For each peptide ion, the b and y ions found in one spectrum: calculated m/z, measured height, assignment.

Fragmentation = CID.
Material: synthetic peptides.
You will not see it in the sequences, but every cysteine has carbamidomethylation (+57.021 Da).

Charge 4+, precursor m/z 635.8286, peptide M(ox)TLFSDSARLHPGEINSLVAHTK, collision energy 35
223.475|1 = y6+++,228.632|2 = y4++,248.160|3 = y2,249.090|9 = b2,278.166|3 = y5++,328.194|2 = y9+++,334.708|4 = y6++,362.174|5 = b3,
371.208|1 = y10+++,378.224|3 = y7++,385.219|5 = y3,390.216|3 = y11+++,422.566|2 = y12+++,456.257|18 = y4,458.227|5 = b12+++,468.253|4 = y13+++,
477.235|3 = b13+++,491.788|7 = y9++,509.243|3 = b4,520.249|4 = b14+++,555.325|38 = y5,556.309|12 = y10++,557.981|8 = y15+++,569.782|8 = b10++,
581.660|5 = y16+++,584.820|7 = y11++,595.958|3 = b16+++,596.275|9 = b5,610.671|43 = y17+++,624.969|29 = b17+++,649.013|4 = y18+++,662.663|1 = b18+++,
668.409|10 = y6,678.024|24 = y19+++,686.838|3 = b12++,695.686|2 = b19+++,711.302|7 = b6,715.348|3 = b13++,719.365|5 = b20+++,755.441|15 = y7,
758.418|5 = y14++,764.741|100 = y21+++,765.051|100 = b21+++,779.870|9 = b14++,798.334|13 = b7,798.424|13 = y22+++,798.734|13 = b22+++,836.412|7 = b15++,
836.468|7 = y15++,869.371|17 = b8,869.484|17 = y8,871.987|2 = y16++,893.433|3 = b16++,915.503|2 = y17++,936.949|20 = b17++,973.016|1 = y18++,
982.568|1 = y9,993.491|7 = b18++,1025.472|1 = b9,1043.025|1 = b19++,1090.066|1 = y20++,1138.556|1 = b10,1197.597|1 = b22++

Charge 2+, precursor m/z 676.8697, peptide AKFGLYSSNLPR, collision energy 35
200.139|7 = b2,272.172|17 = y2,337.185|1 = y6++,347.208|13 = b3,384.208|1 = b7++,385.256|6 = y3,404.229|4 = b4,418.717|1 = y7++,
427.724|1 = b8++,475.259|4 = y8++,484.745|1 = b9++,499.299|10 = y4,517.313|22 = b5,541.287|1 = b10++,577.304|5 = y10++,586.331|19 = y5,
589.814|1 = b11++,641.351|18 = y11++,673.363|4 = y6,680.377|1 = b6,767.409|7 = b7,836.426|100 = y7,854.441|3 = b8,949.510|18 = y8,
968.484|3 = b9,1006.532|65 = y9,1081.568|15 = b10,1153.600|87 = y10,1178.620|1 = b11

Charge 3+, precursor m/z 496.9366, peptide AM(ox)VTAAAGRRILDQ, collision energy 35
147.076|1 = y1,219.080|10 = b2,262.103|1 = y2,318.148|5 = b3,375.187|1 = y3,419.196|1 = b4,423.219|1 = b9++,429.251|1 = y7++,
464.770|1 = y8++,488.271|4 = y4,535.807|6 = y10++,561.270|1 = b6,586.331|37 = y11++,614.353|1 = b12++,635.865|100 = y12++,644.373|1 = y5,
671.867|8 = b13++,689.329|1 = b8,709.383|4 = y13++,845.430|1 = b9,1114.615|1 = b11

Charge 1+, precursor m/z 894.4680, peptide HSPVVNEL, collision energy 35
261.145|1 = y2,322.151|1 = b3,375.187|4 = y3,421.219|8 = b4,474.256|8 = y4,520.288|12 = b5,573.324|1 = y5,634.331|10 = b6,
670.377|100 = y6,757.409|18 = y7,763.373|29 = b7

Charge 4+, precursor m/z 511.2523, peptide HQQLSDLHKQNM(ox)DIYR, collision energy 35
175.119|3 = y1,226.137|1 = y3++,254.137|1 = b4++,266.125|5 = b2,283.650|1 = y4++,297.653|4 = b5++,320.495|1 = b8+++,338.182|10 = y2,
355.167|1 = b6++,357.168|1 = y5++,361.847|1 = y8+++,363.193|1 = b9+++,394.183|7 = b3,405.879|1 = b10+++,407.533|20 = y9+++,414.189|1 = y6++,
445.228|100 = y10+++,451.266|9 = y3,478.219|5 = y7++,480.238|7 = b8++,483.570|9 = y11+++,492.905|35 = b12+++,507.267|1 = b4,531.248|5 = b13+++,
542.266|11 = y8++,544.286|3 = b9++,550.275|2 = y13+++,566.293|12 = y4,568.942|3 = b14+++,592.961|5 = y14+++,594.299|4 = b5,608.315|8 = b10++,
610.796|27 = y9++,623.297|3 = b15+++,635.648|4 = y15+++,665.337|6 = b11++,667.338|7 = y10++,709.326|36 = b6,713.329|2 = y5,724.851|9 = y11++,
738.854|4 = b12++,768.367|7 = y12++,796.368|1 = b13++,822.410|3 = b7,824.909|1 = y13++,827.372|1 = y6,934.441|1 = b15++,955.430|1 = y7,
959.469|1 = b8,1083.525|1 = y8,1087.564|1 = b9,1215.623|1 = b10,1476.701|1 = b12

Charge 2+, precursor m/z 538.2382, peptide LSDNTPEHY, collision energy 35
182.081|6 = y1,201.123|28 = b2,273.121|1 = y4++,316.150|12 = b3,319.140|34 = y2,430.193|23 = b4,447.701|15 = b8++,448.183|9 = y3,
481.696|10 = y8++,531.241|43 = b5,545.235|100 = y4,628.294|3 = b6,646.283|38 = y5,757.336|3 = b7,760.326|30 = y6,875.353|92 = y7,
894.395|10 = b8,962.385|37 = y8

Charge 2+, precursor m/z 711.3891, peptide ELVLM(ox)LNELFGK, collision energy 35
204.134|10 = y2,243.134|28 = b2,342.202|18 = b3,351.203|56 = y3,354.190|2 = y6++,455.286|8 = b4,464.287|29 = y4,484.250|8 = y8++,
540.792|63 = y9++,590.326|66 = y10++,593.329|17 = y5,602.322|16 = b5,707.372|2 = y6,715.406|1 = b6,820.456|100 = y7,829.449|7 = b7,
958.491|10 = b8,967.492|94 = y8,1071.575|27 = b9,1080.576|83 = y9,1179.644|32 = y10,1218.644|30 = b10,1275.665|6 = b11,1292.728|2 = y11

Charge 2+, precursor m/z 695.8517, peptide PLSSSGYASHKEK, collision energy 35
211.144|18 = b2,276.155|8 = y2,298.176|33 = b3,385.208|9 = b4,404.250|24 = y3,460.235|1 = y8++,472.240|9 = b5,494.230|4 = b10++,
503.751|8 = y9++,529.262|2 = b6,541.309|30 = y4,547.267|6 = y10++,558.278|22 = b11++,590.783|67 = y11++,622.799|48 = b12++,628.341|36 = y5,
647.325|100 = y12++,699.378|3 = y6,763.362|15 = b8,850.394|6 = b9,862.442|23 = y7,919.463|57 = y8,987.453|26 = b10,1006.495|27 = y9,
1093.527|26 = y10,1115.548|46 = b11,1180.559|66 = y11,1244.591|13 = b12,1293.643|10 = y12

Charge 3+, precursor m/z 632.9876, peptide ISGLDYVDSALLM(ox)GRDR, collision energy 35
175.119|1 = y1,201.123|5 = b2,223.627|1 = y3++,252.138|1 = y4++,258.145|2 = b3,290.146|1 = y2,371.229|3 = b4,382.198|1 = y6++,
438.740|1 = y7++,446.247|1 = y3,474.258|1 = y8++,486.256|3 = b5,503.268|1 = y4,517.774|4 = y9++,575.288|7 = y10++,624.822|9 = y11++,
649.319|1 = b6,650.304|1 = y5,748.388|1 = b7,763.867|34 = y13++,820.409|10 = y14++,848.920|83 = y15++,861.922|2 = b16++,863.415|1 = b8,
876.472|1 = y7,892.436|100 = y16++,947.509|1 = y8,950.447|1 = b9,1021.484|1 = b10,1034.541|1 = y9,1134.568|1 = b11,1247.652|1 = b12,
1248.636|1 = y11

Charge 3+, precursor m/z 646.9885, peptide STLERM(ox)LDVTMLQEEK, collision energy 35
189.087|2 = b2,203.103|1 = y3++,267.132|1 = y4++,276.155|13 = y2,294.161|10 = b5++,302.171|2 = b3,389.194|14 = y6++,405.198|21 = y3,
424.221|9 = b7++,431.214|8 = b4,439.718|29 = y7++,481.734|49 = b8++,489.252|19 = y8++,531.268|55 = b9++,533.257|48 = y4,546.766|20 = y9++,
581.792|100 = b10++,603.308|21 = y10++,676.825|7 = y11++,703.855|54 = b12++,734.350|10 = b6,754.876|5 = y12++,767.884|16 = b13++,777.381|62 = y6,
819.397|27 = y13++,832.405|25 = b14++,847.434|11 = b7,875.939|29 = y14++,878.429|69 = y7,896.926|37 = b15++,926.463|5 = y15++,962.461|14 = b8,
977.497|18 = y8,1061.530|21 = b9,1092.524|14 = y9,1162.577|10 = b10,1205.608|1 = y10,1293.618|3 = b11,1406.702|1 = b12,1534.760|1 = b13

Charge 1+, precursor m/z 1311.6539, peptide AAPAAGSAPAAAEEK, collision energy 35
382.208|1 = b5,405.198|1 = y3,439.230|1 = b6,476.235|2 = y4,526.262|2 = b7,547.272|4 = y5,597.299|5 = b8,618.309|1 = y6,
694.352|3 = b9,715.362|74 = y7,765.389|5 = b10,786.399|14 = y8,836.426|6 = b11,873.431|7 = y9,907.463|5 = b12,930.453|20 = y10,
1001.490|18 = y11,1036.506|8 = b13,1072.527|2 = y12,1165.548|7 = b14,1169.580|100 = y13,1240.617|3 = y14

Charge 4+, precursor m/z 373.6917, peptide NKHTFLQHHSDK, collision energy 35
131.574|1 = y2++,147.113|15 = y1,161.089|1 = b4+++,175.090|1 = y3++,190.606|6 = b3++,210.112|1 = b5+++,241.130|5 = b4++,243.619|74 = y4++,
262.140|2 = y2,288.816|3 = y7+++,312.148|9 = y5++,314.664|8 = b5++,336.179|9 = b8+++,337.838|4 = y8+++,349.172|26 = y3,376.178|2 = y6++,
380.204|4 = b3,381.865|7 = b9+++,410.876|12 = b10+++,432.720|71 = y7++,435.235|5 = b7++,449.218|100 = b11+++,459.906|18 = y11+++,481.252|8 = b4,
486.231|26 = y4,503.764|35 = b8++,506.254|23 = y8++,556.778|12 = y9++,572.294|1 = b9++,623.290|3 = y5,625.307|5 = y10++,628.320|1 = b5,
689.355|1 = y11++,741.404|1 = b6,751.348|1 = y6,864.432|1 = y7,869.463|1 = b7

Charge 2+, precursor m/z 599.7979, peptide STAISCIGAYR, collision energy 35
175.119|1 = y1,189.087|2 = b2,260.124|12 = b3,290.166|1 = y5++,338.182|15 = y2,370.181|1 = y6++,373.208|18 = b4,409.219|15 = y3,
413.697|3 = y7++,460.240|7 = b5,466.241|40 = y4,470.239|3 = y8++,505.758|25 = y9++,556.282|2 = y10++,579.325|15 = y5,620.271|5 = b6,
733.355|12 = b7,739.356|26 = y6,790.376|6 = b8,826.388|100 = y7,861.413|6 = b9,939.472|20 = y8,1010.509|13 = y9,1024.477|5 = b10,
1111.556|1 = y10